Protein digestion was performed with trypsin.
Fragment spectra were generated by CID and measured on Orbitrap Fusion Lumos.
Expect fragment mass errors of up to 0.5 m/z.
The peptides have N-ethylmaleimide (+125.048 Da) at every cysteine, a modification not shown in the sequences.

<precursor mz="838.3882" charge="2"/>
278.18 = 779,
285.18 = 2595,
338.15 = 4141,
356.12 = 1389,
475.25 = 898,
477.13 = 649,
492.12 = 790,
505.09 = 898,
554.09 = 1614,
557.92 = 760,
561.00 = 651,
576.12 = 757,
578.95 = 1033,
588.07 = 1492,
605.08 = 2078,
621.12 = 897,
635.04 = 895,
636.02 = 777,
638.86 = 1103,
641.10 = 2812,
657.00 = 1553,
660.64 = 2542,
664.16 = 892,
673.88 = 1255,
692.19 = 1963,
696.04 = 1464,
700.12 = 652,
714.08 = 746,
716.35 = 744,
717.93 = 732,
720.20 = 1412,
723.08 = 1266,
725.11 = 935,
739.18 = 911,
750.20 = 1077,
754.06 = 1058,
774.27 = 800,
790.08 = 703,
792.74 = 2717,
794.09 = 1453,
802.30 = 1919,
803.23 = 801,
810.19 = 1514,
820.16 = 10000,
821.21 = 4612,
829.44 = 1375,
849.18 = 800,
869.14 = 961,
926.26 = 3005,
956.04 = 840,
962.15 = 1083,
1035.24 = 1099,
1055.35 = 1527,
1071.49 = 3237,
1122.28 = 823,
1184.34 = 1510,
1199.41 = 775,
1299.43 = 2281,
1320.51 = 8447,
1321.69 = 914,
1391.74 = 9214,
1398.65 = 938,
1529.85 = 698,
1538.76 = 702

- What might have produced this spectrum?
  HFAPNFLEDQSNEK 99%

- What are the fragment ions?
  * 477.13 = y(4)
* 605.08 = y(5)
* 720.20 = y(6)
* 849.18 = y(7)
* 962.15 = y(8)
* 1320.51 = y(11)
* 1391.74 = y(12)
* 1538.76 = y(13)
* 285.18 = b(2)
* 356.12 = b(3)
* 714.08 = b(6)
* 1071.49 = b(9)
* 1199.41 = b(10)
* 1529.85 = b(13)
* 338.15 = b(3)-H2O
* 829.44 = prec-H2O++
* 1321.69 = y(11) isotope

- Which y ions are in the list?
  y4, y5, y6, y7, y8, y11, y12 and y13.